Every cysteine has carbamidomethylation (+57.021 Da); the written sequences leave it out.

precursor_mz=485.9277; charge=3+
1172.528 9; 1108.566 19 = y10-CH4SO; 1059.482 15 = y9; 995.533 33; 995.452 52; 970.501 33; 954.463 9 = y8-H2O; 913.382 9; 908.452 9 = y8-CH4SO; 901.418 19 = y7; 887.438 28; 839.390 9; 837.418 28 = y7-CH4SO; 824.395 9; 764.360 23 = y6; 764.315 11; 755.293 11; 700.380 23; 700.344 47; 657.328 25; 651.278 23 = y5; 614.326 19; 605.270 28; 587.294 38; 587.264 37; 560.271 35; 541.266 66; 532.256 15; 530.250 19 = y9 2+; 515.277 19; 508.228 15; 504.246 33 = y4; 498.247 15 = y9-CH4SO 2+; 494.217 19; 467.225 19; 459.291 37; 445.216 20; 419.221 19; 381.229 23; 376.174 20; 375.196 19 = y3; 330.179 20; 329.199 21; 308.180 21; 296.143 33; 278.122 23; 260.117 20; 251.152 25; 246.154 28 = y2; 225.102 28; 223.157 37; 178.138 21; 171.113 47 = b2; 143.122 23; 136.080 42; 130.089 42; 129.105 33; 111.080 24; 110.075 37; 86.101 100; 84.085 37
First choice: VALISAHIM(+15.99)EEAR, probable, 90%
Mods: oxidation on M9
Monoisotopic mass: 1454.7551 Da
Error: +4.2 ppm
Matched intensity: 19%
Cleavages seen: 8 of 12
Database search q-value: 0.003
Source protein: Urease subunit alpha (ureA, P14916)
Species: Helicobacter pylori
Neutral mass: 1454.761 Da
Peptide ends: one end was not made by the enzyme
Order not fixed by the main ion series: V1-A2, S5-A6, A12-R13

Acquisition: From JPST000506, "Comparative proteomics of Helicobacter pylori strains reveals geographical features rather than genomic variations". Recorded for this sample: organism: Helicobacter pylori. Cleavage enzyme: trypsin.